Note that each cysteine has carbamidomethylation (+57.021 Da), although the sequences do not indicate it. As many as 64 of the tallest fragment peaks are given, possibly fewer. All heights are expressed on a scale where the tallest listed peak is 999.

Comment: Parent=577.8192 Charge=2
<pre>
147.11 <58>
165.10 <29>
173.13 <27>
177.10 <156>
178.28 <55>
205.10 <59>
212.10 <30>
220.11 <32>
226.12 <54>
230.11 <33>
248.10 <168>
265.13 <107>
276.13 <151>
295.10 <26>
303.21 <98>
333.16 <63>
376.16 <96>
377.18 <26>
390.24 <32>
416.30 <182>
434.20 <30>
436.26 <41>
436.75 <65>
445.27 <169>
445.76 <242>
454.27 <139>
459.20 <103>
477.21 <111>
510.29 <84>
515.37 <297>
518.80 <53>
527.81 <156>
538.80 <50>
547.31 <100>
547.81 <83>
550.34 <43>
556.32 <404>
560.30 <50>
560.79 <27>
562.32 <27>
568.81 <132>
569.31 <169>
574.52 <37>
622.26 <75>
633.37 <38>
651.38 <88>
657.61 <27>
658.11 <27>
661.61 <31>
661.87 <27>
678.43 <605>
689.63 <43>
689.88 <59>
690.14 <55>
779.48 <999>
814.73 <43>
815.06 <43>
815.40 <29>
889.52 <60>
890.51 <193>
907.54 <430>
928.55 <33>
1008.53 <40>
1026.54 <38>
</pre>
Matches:
- (carb)-GFQTYVLRK (confidence 85%)
- other (confidence 15%)
Modifications: carbamylation on the N-terminus; Chemical formula: C53H83N15O14; Mass error: -0.5 ppm; Share of listed intensity explained: 69%; Backbone bonds with an ion: 8 of 8; Residues whose order the peaks leave open: none
What each peak is:
y6: 779.48
y5: 678.43
y7: 907.54
y4: 515.37
y7-NH3^2+: 445.76
y7-NH3: 890.51
y3: 416.30
y7-H2O^2+: 445.27
p-NH3^2+: 569.31
b2: 248.10
y8^2+: 527.81
int(FQ): 276.13
y7^2+: 454.27
p-H2O^2+: 568.81
b4: 477.21
b4-H2O: 459.20
y2: 303.21
b3: 376.16
b5-H2O: 622.26
y7-H2O: 889.52
y1: 147.11
y8-H2O^2+: 518.80
b8: 1008.53
int(QT): 230.11
a2: 220.11
y6^2+: 390.24
int(QT-H2O): 212.10
int(FQT): 377.18

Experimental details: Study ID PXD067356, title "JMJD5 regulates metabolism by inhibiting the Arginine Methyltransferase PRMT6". The study's record names Homo sapiens and Mus musculus. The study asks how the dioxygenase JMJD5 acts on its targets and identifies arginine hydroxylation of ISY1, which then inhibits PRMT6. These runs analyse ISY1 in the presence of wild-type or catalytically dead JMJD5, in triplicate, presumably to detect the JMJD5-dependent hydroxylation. Sample details: genotype: JMJD5 wild type. Digestion protease: trypsin. Precursors were fragmented using HCD; instrument: Orbitrap Fusion Lumos.